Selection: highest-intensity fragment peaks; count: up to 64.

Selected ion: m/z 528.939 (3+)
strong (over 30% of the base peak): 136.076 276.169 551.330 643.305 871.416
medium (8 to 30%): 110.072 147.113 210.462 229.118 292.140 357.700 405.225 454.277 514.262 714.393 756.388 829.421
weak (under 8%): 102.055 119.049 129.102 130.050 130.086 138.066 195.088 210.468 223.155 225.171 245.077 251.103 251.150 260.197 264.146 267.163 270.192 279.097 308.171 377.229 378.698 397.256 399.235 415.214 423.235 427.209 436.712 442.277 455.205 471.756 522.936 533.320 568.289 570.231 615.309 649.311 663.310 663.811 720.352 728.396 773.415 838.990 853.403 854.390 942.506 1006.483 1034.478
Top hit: RIEDELDYPGHIK
Assignment confidence: 99%
Mods: none
Molecular formula: C70H109N19O23
Bonds covered: 11 of 12
Residues whose order the peaks leave open: R1-I2
Peak assignments:
imm(E)	102.055
imm(H)	110.072
y1-H2O	129.102
y1-NH3	130.086
imm(Y)	136.076
y1	147.113
int GH	195.088
int HI-CO	223.155
int LD	229.118
int ED	245.077
int DY-CO	251.103
int HI	251.150
y2	260.197
b2	270.192
y5++	276.169
int DY	279.097
int PGH	292.140
int GHI	308.171
y6++	357.700
b6++	378.698
y3	397.256
b3	399.235
int PGHI	405.225
y7++	415.214
b7-H2O++	427.209
y4	454.277
int YPGH	455.205
y8++	471.756
b4	514.262
p-H2O+++	522.936
y5	551.330
a5	615.309
b5	643.305
y11-H2O++	649.311
b11++	663.310
b11++ M+1	663.811
y6	714.393
a6	728.396
b6	756.388
y7	829.421
b7-H2O	853.403
b7-NH3	854.390
b7	871.416
y8	942.506
a8	1006.483
b8	1034.478

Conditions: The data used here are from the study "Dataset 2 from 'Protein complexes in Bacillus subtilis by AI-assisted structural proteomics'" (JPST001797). The sample originates from Bacillus subtilis subsp. subtilis str. 168. Whole-cell crosslinking mass spectrometry maps protein-protein interactions in Bacillus subtilis. Cells were crosslinked in suspension with the cleavable crosslinker DSSO, lysed, and this dataset covers the cell debris (insoluble) proteome, digested, enriched and fractionated by strong cation exchange and peptide size exclusion chromatography. Interactions were used to validate AlphaFold-Multimer structural models. The sample: strain: 168; material: cell debris (insoluble fraction); treatment: in-cell crosslinking with DSSO; fraction: SCX 14. The peptides come from proteins digested with trypsin. Run on Q Exactive HF.